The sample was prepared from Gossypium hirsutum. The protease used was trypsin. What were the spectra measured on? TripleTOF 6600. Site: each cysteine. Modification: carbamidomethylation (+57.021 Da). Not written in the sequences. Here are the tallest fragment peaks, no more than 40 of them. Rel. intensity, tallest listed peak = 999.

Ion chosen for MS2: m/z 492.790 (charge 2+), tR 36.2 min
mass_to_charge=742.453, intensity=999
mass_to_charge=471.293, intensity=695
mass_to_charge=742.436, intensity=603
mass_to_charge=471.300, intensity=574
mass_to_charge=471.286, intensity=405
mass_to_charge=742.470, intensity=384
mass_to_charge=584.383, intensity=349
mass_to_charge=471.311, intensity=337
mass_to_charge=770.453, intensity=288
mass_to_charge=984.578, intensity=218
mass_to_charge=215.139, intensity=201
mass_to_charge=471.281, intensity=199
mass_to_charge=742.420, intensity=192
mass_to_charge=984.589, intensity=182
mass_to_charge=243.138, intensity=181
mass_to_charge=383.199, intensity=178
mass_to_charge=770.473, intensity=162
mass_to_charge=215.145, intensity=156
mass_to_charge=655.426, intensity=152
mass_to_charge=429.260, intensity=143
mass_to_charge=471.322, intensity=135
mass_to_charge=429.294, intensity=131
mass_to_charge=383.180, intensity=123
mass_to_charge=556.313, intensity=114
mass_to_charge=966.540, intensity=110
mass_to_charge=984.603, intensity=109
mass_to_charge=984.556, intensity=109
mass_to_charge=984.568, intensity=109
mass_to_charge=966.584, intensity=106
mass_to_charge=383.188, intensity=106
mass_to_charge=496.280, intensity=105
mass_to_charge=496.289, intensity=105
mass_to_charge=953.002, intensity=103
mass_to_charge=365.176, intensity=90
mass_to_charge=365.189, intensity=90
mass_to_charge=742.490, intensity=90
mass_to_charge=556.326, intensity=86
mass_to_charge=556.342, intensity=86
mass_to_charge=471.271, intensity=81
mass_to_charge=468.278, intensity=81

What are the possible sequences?
ELSAIPQVK
Estimated probability: 0.99

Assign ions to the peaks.
215.139 (a2); 243.138 (b2); 383.188 (b4-18); 471.293 (y4); 496.280 (b5-18); 584.383 (y5); 655.426 (y6); 742.453 (y7); 984.578 (parent)

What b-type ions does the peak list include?
b2.

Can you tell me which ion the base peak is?
The ion y7 gives the peak at m/z 742.453; it corresponds to the last 7 residues (SAIPQVK), charge 1+.

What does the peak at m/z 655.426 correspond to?
The ion at m/z 655.426 is y6, corresponding to the last 6 residues (AIPQVK), charge 1+.